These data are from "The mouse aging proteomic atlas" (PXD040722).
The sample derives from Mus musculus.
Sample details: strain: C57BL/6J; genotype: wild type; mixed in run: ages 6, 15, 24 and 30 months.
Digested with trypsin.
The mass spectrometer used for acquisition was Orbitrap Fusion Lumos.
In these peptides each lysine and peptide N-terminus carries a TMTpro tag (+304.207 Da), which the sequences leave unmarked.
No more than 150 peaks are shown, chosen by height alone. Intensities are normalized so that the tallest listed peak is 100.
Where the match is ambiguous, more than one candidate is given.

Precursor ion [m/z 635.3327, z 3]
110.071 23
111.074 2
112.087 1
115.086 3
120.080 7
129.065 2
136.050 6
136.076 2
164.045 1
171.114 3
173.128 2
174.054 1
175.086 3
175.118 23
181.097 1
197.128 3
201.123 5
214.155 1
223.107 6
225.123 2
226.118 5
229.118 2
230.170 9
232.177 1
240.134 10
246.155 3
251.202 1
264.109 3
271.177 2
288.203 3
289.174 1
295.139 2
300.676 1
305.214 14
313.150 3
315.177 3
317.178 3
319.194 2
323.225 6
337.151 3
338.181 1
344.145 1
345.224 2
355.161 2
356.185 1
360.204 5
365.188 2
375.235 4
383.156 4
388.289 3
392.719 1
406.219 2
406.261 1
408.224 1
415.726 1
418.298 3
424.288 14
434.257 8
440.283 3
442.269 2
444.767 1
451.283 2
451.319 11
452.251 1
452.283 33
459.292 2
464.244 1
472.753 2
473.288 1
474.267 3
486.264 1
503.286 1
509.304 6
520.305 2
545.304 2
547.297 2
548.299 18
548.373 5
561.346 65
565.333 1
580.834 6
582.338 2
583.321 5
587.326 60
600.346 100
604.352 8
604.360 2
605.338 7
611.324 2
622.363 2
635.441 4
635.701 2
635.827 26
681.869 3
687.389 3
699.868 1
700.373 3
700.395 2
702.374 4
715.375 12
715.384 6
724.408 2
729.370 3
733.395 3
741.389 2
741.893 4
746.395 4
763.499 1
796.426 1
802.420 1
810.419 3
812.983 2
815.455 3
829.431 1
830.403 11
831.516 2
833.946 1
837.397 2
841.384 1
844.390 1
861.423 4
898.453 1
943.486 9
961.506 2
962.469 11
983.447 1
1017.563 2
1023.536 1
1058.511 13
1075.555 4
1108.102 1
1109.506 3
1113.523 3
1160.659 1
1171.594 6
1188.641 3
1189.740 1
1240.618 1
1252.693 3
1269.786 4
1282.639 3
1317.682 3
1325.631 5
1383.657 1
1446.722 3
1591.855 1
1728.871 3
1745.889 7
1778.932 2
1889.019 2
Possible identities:
  FH[Oxidation]QLDIDDPQSIR - probable, 90%
Mods: oxidation on H2; Backbone bonds with an ion: 11 of 12; From protein: Carbonyl reductase [NADPH] 3 (Cbr3, Q8K354); Taxon: Mus musculus; Neutral mass: 1902.976 Da; Residues the ladder does not order: P9-Q10
Annotation:
110.07 imm. H
111.07 imm. H iso1
112.09 imm. R-NH3
120.08 imm. F
173.13 internal-SI-CO
175.12 y1
201.12 internal-SI
226.12 internal-PQ
229.12 internal-LD
271.18 y2-NH3
288.20 y2
295.14 internal-PQS-H2O
300.68 y5 2+
305.21 tag ion
313.15 internal-PQS
344.15 internal-DID
375.24 y3
424.29 a1
452.28 b1
486.26 y4-NH3
582.34 y5-H2O
583.32 y5-NH3
587.33 b2-H2O
600.35 y5
605.34 b2
715.38 y6
715.38 b3-H2O
733.40 b3
830.40 y7
943.49 y8
961.51 b5
1058.51 y9
1171.59 y10
1282.64 y11-NH3